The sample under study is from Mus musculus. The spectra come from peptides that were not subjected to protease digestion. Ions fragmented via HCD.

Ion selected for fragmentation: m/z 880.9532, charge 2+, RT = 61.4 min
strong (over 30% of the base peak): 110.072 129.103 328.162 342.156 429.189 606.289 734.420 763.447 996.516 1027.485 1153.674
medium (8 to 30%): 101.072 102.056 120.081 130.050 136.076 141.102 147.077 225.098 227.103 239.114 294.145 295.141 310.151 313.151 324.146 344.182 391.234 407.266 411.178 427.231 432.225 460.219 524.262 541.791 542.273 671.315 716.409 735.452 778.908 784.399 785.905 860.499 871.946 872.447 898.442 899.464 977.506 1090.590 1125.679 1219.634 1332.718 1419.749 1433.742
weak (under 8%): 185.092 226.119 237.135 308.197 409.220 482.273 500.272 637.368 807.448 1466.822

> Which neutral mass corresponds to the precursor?
Applying (m/z − 1.00728) × 2 yields 1759.892 Da.

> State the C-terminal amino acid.
A, alanine.

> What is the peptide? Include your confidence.
- GFHSIELNEPPLVHTA - 0.99

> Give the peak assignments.
imm. H = 110.072, y7 = 734.420, y3 = 328.162, b3 = 342.156, b4 = 429.189, b9 = 1027.485, b6 = 671.315, b3-18 = 324.146, y3-18 = 310.151, imm. F = 120.081, b5-18 = 524.262, y13 = 1419.749, b4-18 = 411.178, y11 = 1219.634, b7 = 784.399, internal-HT = 239.114, b13 = 1433.742, y14^2 = 778.908, prec-17^2 = 872.447, b5 = 542.273, internal-HS = 225.098, internal-EP = 227.103, prec-18^2 = 871.946, y10 = 1090.590, internal-PPLV = 407.266, y9 = 977.506, b8 = 898.442, y12 = 1332.718, y7-18 = 716.409, b14^2 = 785.905, imm. E = 102.056, y4 = 427.231, y6 = 637.368, internal-VH = 237.135, internal-PPL = 308.197, y4-18 = 409.220
Probable co-eluting peptide: VPERAPLPPPVPSQFQ, charge 2, m/z 879.98; its peaks: y1 = 147.077, y2 = 294.145, b4 = 482.273, y5 = 606.289, b7 = 763.447, b8 = 860.499, y8 = 899.464, y9 = 996.516, b11 = 1153.674